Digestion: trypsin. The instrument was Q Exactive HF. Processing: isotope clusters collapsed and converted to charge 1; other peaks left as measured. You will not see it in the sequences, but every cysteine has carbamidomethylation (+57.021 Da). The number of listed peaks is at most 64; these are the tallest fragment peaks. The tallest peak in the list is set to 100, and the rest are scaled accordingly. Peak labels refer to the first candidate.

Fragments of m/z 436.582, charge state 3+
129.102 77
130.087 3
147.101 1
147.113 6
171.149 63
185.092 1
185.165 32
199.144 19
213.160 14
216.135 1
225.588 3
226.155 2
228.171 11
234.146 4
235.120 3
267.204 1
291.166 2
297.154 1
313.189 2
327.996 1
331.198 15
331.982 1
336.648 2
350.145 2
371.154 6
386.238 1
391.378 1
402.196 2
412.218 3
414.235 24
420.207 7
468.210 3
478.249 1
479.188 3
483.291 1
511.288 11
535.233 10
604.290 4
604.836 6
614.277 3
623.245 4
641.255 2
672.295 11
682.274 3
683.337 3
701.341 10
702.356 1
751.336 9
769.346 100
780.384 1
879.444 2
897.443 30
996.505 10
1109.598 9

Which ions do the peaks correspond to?
147.11 y1
234.15 y2
291.17 y3
420.21 y4
535.23 y5
672.30 y6
336.65 y6^2
769.35 y7
897.44 y8
996.51 y9
1109.60 y10
604.84 y11^2
199.14 b2
129.10 y1-H2O
130.09 y1-NH3
216.14 y2-H2O
402.20 y4-H2O
751.34 y7-H2O
879.44 y8-H2O
171.15 a2
185.17 VI-CO internal
213.16 VI internal
226.16 KP internal
228.17 VK internal
235.12 PH internal
350.15 PHD internal
479.19 PHDE internal
623.25 PHDEGS internal

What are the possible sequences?
- VVIVKPHDEGSK, almost certain